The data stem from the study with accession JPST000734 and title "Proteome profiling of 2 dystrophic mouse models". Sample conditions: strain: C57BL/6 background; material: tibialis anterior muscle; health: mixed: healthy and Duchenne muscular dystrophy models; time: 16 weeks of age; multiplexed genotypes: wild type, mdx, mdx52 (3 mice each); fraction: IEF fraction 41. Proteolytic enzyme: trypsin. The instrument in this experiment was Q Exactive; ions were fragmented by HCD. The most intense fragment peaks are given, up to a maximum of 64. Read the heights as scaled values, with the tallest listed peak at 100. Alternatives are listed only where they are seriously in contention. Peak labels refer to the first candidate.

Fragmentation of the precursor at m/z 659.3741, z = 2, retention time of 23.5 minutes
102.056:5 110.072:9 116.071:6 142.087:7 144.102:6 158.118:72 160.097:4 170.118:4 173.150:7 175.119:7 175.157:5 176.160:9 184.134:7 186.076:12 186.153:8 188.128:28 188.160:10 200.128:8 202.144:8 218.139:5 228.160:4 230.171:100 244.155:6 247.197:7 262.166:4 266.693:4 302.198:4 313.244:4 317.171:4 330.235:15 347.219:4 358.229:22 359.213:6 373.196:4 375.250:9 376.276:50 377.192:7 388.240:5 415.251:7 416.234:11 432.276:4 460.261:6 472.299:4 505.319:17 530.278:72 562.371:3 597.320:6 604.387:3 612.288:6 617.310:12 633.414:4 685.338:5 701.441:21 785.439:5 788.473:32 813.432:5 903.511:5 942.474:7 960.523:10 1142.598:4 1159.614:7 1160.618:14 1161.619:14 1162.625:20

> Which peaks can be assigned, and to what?
230.17 (intact tag); 530.28 (b(3)+); 376.28 (y(1)+); 788.47 (y(5)+); 358.23 (b(1)+); 701.44 (y(4)+); 505.32 (y(2)+); 330.24 (a(1)+); 617.31 (b(4)+); 960.52 (y(7)+); 942.47 (b(7)+); 415.25 (b(2)+); 785.44 (a(6)+); 813.43 (b(6)+); 102.06 (immonium E); 604.39 (y(3)+)

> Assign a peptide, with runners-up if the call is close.
[TMT6plex]-QGDSPVEK[TMT6plex]
Conf.: high, 99%
Other possibilities: nothing close

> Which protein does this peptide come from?
Baculoviral IAP repeat-containing protein 2 (Birc2, Q62210), residues 95 to 102.